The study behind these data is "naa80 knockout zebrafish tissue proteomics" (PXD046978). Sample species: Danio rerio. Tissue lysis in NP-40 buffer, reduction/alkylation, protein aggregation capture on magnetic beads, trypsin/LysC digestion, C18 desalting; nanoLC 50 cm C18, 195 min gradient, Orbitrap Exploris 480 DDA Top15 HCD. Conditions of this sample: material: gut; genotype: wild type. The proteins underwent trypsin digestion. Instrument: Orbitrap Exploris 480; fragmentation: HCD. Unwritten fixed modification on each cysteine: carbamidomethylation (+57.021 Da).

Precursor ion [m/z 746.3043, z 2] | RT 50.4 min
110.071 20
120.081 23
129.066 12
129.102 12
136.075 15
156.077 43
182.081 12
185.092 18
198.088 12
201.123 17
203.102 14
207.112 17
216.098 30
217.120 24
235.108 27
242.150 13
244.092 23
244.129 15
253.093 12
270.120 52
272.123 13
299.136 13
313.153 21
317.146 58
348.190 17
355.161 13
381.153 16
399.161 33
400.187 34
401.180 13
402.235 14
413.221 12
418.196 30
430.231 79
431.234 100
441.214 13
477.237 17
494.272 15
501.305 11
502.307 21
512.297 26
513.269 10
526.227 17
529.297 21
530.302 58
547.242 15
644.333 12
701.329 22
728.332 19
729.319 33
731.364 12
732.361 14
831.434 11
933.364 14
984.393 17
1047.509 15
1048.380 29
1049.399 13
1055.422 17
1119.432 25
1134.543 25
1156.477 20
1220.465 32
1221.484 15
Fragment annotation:
m/z 441.21: y3 +MYK
m/z 933.36: y7
m/z 1048.38: y8 +D
m/z 1119.43: y9 +A
m/z 1220.47: y10 +T
m/z 272.12: b3 +N(deam)GV
m/z 129.10: y1-H2O
m/z 984.39: y8-CH4SO
m/z 1156.48: y10-CH4SO
m/z 355.16: b4-H2O
m/z 244.13: a3
m/z 136.08: imm. Y
Sequences that fit:
1. N(deam)GVTADSM(ox)EEMYK	75%
2. other	25%